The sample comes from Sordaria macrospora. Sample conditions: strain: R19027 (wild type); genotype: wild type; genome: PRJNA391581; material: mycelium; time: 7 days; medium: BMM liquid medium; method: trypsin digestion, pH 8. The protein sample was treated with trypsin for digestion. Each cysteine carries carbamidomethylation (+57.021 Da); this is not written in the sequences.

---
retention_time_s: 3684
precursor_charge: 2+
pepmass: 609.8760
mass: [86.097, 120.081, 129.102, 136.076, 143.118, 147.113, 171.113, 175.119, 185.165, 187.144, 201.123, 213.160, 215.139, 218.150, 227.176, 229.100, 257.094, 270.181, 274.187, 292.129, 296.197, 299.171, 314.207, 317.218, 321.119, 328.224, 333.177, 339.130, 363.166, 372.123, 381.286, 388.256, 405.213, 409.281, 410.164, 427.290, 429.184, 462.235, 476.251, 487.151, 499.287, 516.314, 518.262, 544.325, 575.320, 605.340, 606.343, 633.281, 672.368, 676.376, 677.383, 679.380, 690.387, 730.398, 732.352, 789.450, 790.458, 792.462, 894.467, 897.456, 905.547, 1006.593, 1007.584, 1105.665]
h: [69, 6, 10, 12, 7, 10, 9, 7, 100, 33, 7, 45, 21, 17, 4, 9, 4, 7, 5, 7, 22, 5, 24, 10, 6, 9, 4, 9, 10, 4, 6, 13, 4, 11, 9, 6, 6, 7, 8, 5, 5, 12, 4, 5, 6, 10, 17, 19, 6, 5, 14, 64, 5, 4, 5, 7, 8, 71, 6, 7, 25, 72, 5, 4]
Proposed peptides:
  LVTLLYQAVAK - 99%
Theoretical neutral mass: 1217.7384 Da | Mass error: -0.7 ppm | Matched intensity: 77% | Species: Sordaria macrospora | Order taken from the database: none
Annotated peaks: 147.113 y1, 218.150 y2, 317.218 y3, 388.256 y4, 516.314 y5, 679.380 y6, 792.462 y7, 905.547 y8, 1006.593 y9, 1105.665 y10, 213.160 b2, 314.207 b3, 427.290 b4, 129.102 y1-H2O, 201.123 y2-NH3, 499.287 y5-NH3, 544.325 y10-H2O++, 296.197 b3-H2O, 409.281 b4-H2O, 185.165 a2, 143.118 int AV-CO, 171.113 int AV, 187.144 int TL-CO, 215.139 int TL, 227.176 int LL, 292.129 int YQ, 299.171 int QAV, 328.224 int TLL, 363.166 int YQA, 405.213 int LYQ, 462.235 int YQAV, 476.251 int LYQA, 86.097 imm L/I, 136.076 imm Y